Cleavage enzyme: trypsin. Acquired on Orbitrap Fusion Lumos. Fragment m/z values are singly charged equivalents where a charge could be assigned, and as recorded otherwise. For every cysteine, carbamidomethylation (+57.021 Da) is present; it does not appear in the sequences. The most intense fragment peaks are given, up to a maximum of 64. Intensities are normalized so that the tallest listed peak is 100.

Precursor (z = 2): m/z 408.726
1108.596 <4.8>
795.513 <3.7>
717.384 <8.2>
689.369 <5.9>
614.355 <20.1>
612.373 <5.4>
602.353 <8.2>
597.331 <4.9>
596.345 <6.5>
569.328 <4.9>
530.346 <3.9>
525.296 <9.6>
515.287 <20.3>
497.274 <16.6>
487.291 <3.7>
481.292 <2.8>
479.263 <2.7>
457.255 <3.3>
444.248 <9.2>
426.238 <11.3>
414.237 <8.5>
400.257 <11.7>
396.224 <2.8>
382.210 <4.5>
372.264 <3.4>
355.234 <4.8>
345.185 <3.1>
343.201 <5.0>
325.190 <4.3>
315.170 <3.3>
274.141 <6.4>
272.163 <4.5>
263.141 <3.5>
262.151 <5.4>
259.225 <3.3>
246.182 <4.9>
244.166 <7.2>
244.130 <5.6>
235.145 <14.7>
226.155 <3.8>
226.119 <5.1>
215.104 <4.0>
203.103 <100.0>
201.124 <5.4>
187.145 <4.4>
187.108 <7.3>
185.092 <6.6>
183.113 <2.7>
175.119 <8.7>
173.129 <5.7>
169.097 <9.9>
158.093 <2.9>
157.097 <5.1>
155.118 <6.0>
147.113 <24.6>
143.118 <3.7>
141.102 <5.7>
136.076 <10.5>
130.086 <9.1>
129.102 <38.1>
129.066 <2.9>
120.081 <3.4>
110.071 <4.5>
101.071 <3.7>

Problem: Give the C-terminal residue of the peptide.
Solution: Serine, i.e. S.

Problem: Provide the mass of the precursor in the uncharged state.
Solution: 815.437 Da, the result of (m/z minus 1.00728) times 2.

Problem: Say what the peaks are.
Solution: y2 +PS 203.10, y3 +A 274.14, y6 +KTV 602.35, y7 +D 717.38, b2 +VD 215.10, b3 +K 343.20, b4 +T 444.25, b5^2+ +V 272.16, b6 +A 614.36, y2-H2O 185.09, b3-H2O 325.19, b4-H2O 426.24, b6-H2O 596.35, b6-NH3 597.33, a2 187.11, internal KTVA 400.26

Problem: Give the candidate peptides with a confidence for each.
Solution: VDKTVAPS
Match confidence: 99%

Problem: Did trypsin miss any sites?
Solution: 1, on the C-terminal side of K3.